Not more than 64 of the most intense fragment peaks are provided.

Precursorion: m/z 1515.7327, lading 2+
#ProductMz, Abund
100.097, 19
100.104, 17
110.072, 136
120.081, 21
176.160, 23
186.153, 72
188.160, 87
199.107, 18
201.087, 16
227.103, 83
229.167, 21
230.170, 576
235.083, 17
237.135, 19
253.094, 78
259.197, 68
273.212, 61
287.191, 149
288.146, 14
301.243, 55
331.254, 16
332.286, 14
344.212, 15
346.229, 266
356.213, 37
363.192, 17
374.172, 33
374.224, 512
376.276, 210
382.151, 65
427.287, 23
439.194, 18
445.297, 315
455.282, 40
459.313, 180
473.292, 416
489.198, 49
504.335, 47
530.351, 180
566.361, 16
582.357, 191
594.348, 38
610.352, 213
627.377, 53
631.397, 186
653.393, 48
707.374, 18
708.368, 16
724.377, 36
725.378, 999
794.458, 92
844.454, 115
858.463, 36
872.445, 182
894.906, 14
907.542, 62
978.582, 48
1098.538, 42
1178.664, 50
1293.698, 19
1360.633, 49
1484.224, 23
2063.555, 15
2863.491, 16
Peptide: [+229.1629]-GSVHDFPEFDANQDAEALYTAM[+15.9949]K[+229.1629] 0.99
PTMs: a TMT 6/10/11-plex tag on the N-terminus, oxidation on M22 and a TMT 6/10/11-plex tag on K23
Chemical formula: C128[13C]8H202N30[15N]2O44S
Theoretical neutral mass: 3029.4482 Da
Mass error: +0.9 ppm
Intensity explained: 87%
Fragment assignments:
110.072 H immonium
120.081 F immonium
199.107 int PE-CO
201.087 int AE
227.103 int PE
230.170 whole tag
237.135 int VH
253.094 int HD
259.197 a(1)
287.191 b(1)
346.229 a(2)
356.213 b(2)-H2O
374.172 int FPE
374.224 b(2)
376.276 y(1)
439.194 int SVHD
445.297 a(3)
455.282 b(3)-H2O
459.313 y(2)-CH4SO
473.292 b(3)
489.198 int DFPE
530.351 y(3)-CH4SO
582.357 a(4)
594.348 y(3)
610.352 b(4)
631.397 y(4)-CH4SO
707.374 b(5)-H2O
725.378 b(5)
794.458 y(5)-CH4SO
844.454 a(6)
858.463 y(5)
872.445 b(6)
894.906 b(14)++
907.542 y(6)-CH4SO
978.582 y(7)-CH4SO
1098.538 b(8)
1178.664 y(9)-CH4SO
1360.633 b(10)

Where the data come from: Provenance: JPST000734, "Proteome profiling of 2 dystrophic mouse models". The sample under study is from Mus musculus. The peptides come from proteins digested with trypsin. The instrument in this experiment was Q Exactive; ions were fragmented by HCD.